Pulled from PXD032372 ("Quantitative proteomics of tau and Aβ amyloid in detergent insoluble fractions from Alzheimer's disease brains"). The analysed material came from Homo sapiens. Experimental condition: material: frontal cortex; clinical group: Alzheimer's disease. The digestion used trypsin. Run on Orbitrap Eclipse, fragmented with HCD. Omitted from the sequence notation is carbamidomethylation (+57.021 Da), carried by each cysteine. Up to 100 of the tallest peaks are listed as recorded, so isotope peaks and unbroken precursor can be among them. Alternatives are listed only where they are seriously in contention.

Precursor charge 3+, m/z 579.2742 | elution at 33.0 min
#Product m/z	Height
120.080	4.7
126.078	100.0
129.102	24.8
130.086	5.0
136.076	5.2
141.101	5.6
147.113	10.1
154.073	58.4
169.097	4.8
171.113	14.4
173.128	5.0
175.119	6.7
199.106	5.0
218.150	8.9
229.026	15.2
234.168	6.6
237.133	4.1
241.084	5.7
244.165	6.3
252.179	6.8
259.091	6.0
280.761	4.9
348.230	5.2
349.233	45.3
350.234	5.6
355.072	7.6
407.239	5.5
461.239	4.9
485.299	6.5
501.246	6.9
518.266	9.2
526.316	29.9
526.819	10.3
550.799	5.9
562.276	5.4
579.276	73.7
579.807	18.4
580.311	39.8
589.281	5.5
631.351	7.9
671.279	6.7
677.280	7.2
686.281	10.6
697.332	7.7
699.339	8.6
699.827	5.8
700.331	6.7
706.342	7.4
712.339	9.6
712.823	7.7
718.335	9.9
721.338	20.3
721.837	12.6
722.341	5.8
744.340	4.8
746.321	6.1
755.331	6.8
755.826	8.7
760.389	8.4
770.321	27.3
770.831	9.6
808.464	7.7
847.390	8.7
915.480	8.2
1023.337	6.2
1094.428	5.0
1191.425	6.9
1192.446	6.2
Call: KNFQLEEEEQNEAK [0.90]
Mods: none; Formula: C73H114N20O29; Calculated mass: 1734.8061 Da; Error: -3.0 ppm; Matched intensity: 23%; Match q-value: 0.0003; Protein match: NEDD8 ultimate buster 1 (NUB1, Q9Y5A7); Organism: Homo sapiens; Order taken from the database: K1-Q4, N11-E12
Peak annotations:
- p+++, 579.276
- y1-H2O+, 129.102
- y1+, 147.113
- y6+, 718.335
- b4+, 518.266
- y2+, 218.150
- y7+, 847.390
- b6+, 760.389
- b5+, 631.351
- b4-NH3+, 501.246
- y6-H2O+, 700.331
- y5+, 589.281
- y1-NH3+, 130.086
- y4+, 461.239
- imm(F), 120.080